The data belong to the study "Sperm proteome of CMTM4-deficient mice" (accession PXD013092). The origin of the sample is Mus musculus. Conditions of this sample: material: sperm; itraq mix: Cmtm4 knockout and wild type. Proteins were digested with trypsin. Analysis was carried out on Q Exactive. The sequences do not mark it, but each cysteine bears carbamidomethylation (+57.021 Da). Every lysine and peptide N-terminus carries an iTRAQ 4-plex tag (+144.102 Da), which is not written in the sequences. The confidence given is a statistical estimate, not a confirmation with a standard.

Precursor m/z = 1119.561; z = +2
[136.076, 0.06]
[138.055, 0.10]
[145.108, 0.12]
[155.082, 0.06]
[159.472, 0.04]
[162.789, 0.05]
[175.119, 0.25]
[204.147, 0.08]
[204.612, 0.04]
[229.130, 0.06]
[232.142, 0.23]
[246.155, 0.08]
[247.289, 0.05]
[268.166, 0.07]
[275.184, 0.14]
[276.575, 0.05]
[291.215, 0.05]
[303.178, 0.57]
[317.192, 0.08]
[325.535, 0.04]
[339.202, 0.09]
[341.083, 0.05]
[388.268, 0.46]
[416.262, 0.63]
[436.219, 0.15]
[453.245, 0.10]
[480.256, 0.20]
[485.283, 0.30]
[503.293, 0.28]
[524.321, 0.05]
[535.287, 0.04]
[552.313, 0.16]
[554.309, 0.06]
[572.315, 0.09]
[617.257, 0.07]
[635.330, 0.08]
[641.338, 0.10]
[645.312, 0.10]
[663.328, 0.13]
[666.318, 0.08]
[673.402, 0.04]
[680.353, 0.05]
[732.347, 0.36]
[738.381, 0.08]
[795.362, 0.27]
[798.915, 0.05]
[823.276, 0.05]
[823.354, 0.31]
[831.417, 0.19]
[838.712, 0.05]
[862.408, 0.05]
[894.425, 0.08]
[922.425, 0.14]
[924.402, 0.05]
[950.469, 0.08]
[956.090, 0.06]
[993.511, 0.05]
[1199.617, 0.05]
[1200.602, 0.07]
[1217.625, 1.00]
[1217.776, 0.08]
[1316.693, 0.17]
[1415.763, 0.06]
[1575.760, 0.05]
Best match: SALSCCVVPGLANVGEYAAR
How sure: high
Lower-ranked matches: n/a
PTMs: only the fixed ones
Elemental formula: C92[13C]3H156N27[15N]O30S2
Theoretical neutral mass: 2237.1055 Da
Matched intensity: 75%
Bond coverage: 14 of 19
From protein: Kelch-like protein 10 (Klhl10, Q9D5V2)
Protein positions: 565-584
Taxon: Mus musculus
Observed mass: 2237.107 Da
Stretches of unproven order: P9-L11, A12-V14, G15-E16
Fragment matches:
[136.076, 0.06] [imm. Y]
[138.055, 0.10] [none]
[145.108, 0.12] [intact tag]
[155.082, 0.06] [internal PG]
[159.472, 0.04] [none]
[162.789, 0.05] [none]
[175.119, 0.25] [y1]
[204.147, 0.08] [a1]
[204.612, 0.04] [none]
[229.130, 0.06] [y2-NH3]
[232.142, 0.23] [b1]
[246.155, 0.08] [y2]
[247.289, 0.05] [none]
[268.166, 0.07] [internal PGL]
[275.184, 0.14] [a2]
[276.575, 0.05] [none]
[291.215, 0.05] [none]
[303.178, 0.57] [b2]
[317.192, 0.08] [y3]
[325.535, 0.04] [none]
[339.202, 0.09] [internal PGLA]
[341.083, 0.05] [none]
[388.268, 0.46] [a3]
[416.262, 0.63] [b3]
[436.219, 0.15] [none]
[453.245, 0.10] [internal PGLAN]
[480.256, 0.20] [y4]
[485.283, 0.30] [b4-H2O]
[503.293, 0.28] [b4]
[524.321, 0.05] [none]
[535.287, 0.04] [none]
[552.313, 0.16] [internal PGLANV]
[554.309, 0.06] [none]
[572.315, 0.09] [none]
[617.257, 0.07] [none]
[635.330, 0.08] [a5]
[641.338, 0.10] [none]
[645.312, 0.10] [b5-H2O]
[663.328, 0.13] [b5]
[666.318, 0.08] [y6]
[673.402, 0.04] [none]
[680.353, 0.05] [none]
[732.347, 0.36] [none]
[738.381, 0.08] [none]
[795.362, 0.27] [a6]
[798.915, 0.05] [none]
[823.276, 0.05] [none]
[823.354, 0.31] [b6]
[831.417, 0.19] [none]
[838.712, 0.05] [none]
[862.408, 0.05] [y8-NH3]
[894.425, 0.08] [a7]
[922.425, 0.14] [b7]
[924.402, 0.05] [none]
[950.469, 0.08] [y9]
[956.090, 0.06] [none]
[993.511, 0.05] [none]
[1199.617, 0.05] [y12-H2O]
[1200.602, 0.07] [y12-NH3]
[1217.625, 1.00] [y12]
[1217.776, 0.08] [none]
[1316.693, 0.17] [y13]
[1415.763, 0.06] [y14]
[1575.760, 0.05] [none]